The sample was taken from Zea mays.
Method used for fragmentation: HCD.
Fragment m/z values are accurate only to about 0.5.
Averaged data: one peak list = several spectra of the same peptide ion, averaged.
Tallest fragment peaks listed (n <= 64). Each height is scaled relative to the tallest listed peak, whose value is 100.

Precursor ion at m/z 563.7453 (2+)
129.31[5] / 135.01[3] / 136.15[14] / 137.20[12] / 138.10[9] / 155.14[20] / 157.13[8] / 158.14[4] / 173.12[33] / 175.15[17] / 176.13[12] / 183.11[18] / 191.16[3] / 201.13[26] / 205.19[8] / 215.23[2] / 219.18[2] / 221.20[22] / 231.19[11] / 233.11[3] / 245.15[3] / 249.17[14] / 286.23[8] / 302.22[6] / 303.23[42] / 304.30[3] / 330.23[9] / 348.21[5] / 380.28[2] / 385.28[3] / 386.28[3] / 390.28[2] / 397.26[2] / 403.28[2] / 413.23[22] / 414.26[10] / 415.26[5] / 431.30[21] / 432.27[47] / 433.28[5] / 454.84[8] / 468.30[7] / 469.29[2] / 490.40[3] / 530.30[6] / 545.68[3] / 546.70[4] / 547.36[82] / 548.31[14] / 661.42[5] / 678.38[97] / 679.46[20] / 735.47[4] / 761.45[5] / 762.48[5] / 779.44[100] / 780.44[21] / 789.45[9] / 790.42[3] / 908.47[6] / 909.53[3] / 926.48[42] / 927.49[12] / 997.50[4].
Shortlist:
1) EAFTMDEQR | 99%
Elemental formula: C46H71N13O18S
Calculated mass: 1125.4761 Da
Share of listed intensity explained: 73%
Bonds covered: 8 of 8
Peak assignments: y1-H2O at 157.13, a2 at 173.12, y1 at 175.15, b2-H2O at 183.11, b2 at 201.13, y2-NH3 at 286.23, y2 at 303.23, b3-H2O at 330.23, b3 at 348.21, y6²⁺ at 390.28, b4-H2O at 431.30, y3 at 432.27, y3 iso1 at 433.28, y7-H2O²⁺ at 454.84, y4-NH3 at 530.30, y4 at 547.36, y4 iso1 at 548.31, y5-NH3 at 661.42, y5 at 678.38, y5 iso1 at 679.46, y6-H2O at 761.45, y6 at 779.44, y6 iso1 at 780.44, y7-H2O at 908.47, y7 at 926.48, y7 iso1 at 927.49, y8 at 997.50